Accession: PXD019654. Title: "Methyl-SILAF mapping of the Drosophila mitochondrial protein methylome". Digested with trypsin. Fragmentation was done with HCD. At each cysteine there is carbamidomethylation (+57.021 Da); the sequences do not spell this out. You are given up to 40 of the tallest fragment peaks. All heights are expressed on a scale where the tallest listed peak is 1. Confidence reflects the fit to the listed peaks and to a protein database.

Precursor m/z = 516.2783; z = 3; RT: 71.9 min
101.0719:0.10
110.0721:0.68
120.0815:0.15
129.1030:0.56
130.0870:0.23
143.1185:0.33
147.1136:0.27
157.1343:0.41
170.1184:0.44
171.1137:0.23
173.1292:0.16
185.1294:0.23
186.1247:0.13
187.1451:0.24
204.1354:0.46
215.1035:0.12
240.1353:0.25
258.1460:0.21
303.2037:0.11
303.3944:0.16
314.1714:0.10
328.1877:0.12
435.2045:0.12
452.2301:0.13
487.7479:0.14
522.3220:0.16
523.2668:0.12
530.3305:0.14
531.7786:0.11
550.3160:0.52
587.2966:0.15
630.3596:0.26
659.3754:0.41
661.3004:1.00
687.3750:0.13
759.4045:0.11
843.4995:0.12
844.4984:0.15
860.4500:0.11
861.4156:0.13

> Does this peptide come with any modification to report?
No, none to report.

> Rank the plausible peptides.
RVFFHTDAAQAVGK - firm, 99%

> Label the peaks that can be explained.
Imm-Q: 101.0719
Imm-H: 110.0721
Imm-F: 120.0815
y1-H2O: 129.1030
y1-NH3: 130.0870
y1: 147.1136
y2-H2O: 186.1247
y2: 204.1354
y3: 303.2037
b7^2: 452.2301
b8^2: 487.7479
a4: 522.3220
b9^2: 523.2668
b4: 550.3160
b10^2: 587.2966
b5: 687.3750
y8: 759.4045
y9: 860.4500
Likely interfering peptide: GLSIPECQK, 2+, precursor 516.27. Ions: b2 171.1137, b3 258.1460, y3 435.2045, y5 661.3004, y7 861.4156